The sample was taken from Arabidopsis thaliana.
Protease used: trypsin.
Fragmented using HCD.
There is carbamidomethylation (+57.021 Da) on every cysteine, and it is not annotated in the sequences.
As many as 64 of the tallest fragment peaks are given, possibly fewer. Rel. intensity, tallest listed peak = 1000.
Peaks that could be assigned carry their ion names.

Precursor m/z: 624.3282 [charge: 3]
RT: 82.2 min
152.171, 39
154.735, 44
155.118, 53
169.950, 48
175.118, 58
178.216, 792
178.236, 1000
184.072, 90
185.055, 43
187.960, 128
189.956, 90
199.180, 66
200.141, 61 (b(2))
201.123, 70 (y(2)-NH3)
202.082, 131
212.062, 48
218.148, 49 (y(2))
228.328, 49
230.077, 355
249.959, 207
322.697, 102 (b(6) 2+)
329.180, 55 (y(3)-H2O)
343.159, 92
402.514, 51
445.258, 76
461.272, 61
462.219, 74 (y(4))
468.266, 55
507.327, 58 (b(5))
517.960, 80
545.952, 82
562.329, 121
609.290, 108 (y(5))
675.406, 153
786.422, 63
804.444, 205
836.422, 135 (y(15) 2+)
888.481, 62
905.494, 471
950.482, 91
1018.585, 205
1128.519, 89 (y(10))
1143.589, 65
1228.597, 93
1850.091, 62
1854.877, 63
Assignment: KAPPLHVFSGDIFDEAK
Confidence: 90%
Modifications: none; Calculated monoisotopic mass: 1869.9625 Da; Precursor mass error: +0.1 ppm; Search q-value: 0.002; Neutral mass: 1869.963 Da; Specificity: one end was not made by the enzyme